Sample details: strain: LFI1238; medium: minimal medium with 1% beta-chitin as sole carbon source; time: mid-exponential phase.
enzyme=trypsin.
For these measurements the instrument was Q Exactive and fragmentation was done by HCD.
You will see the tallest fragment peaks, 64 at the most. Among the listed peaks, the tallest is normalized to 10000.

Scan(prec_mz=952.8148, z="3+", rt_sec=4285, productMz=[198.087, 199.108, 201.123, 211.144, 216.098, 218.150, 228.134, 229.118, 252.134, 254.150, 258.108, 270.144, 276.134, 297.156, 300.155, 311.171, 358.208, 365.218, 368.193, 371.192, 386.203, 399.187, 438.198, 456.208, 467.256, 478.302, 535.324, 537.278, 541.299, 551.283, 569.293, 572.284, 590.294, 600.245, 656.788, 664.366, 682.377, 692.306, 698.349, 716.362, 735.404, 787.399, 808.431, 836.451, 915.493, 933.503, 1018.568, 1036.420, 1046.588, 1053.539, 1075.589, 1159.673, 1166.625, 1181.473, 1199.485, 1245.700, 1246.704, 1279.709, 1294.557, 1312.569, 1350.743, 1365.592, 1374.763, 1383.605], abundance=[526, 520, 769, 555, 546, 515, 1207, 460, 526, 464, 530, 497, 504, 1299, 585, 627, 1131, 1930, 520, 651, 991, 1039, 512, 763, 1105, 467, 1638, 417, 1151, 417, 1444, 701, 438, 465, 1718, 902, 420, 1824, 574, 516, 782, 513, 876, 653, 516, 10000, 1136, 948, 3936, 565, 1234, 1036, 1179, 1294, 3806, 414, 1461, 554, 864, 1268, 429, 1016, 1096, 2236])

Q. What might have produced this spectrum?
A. AGSGIGFTDDDYIAVGASILPTAEGIFAK (prob. 0.99)

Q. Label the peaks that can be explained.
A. [(933.503, "y9"), (1046.588, "y10"), (1199.485, "b12"), (1383.605, "b14"), (365.218, "y3"), (535.324, "y5"), (1246.704, "y12"), (569.293, "internal PTAEGI"), (1181.473, "b12-H2O"), (1312.569, "b13"), (228.134, "internal GIG"), (358.208, "a5"), (467.256, "y9²⁺"), (1374.763, "y14"), (399.187, "internal PTAE"), (1159.673, "y11"), (1365.592, "b14-H2O"), (386.203, "b5"), (1036.420, "b11"), (664.366, "y6"), (1294.557, "b13-H2O"), (735.404, "y7"), (201.123, "y2-NH3"), (456.208, "internal PTAEG"), (572.284, "b7-H2O"), (836.451, "y8"), (371.192, "internal AEGI"), (300.155, "internal EGI"), (211.144, "internal LP"), (216.098, "b3"), (258.108, "internal AEG"), (198.087, "b3-H2O"), (252.134, "internal PTA-H2O"), (199.108, "internal PT"), (368.193, "b5-H2O"), (915.493, "y9-H2O"), (218.150, "y2"), (270.144, "internal PTA"), (478.302, "y4"), (590.294, "b7")]
Further peaks fit a co-eluting peptide: LM[Oxidation]PEFWQFPTVSMGLGPISAIYQAR, charge 3, m/z 952.48; its peaks: y4 537.278, y7 808.431, y9 1018.568, y10 1075.589, y12 1245.700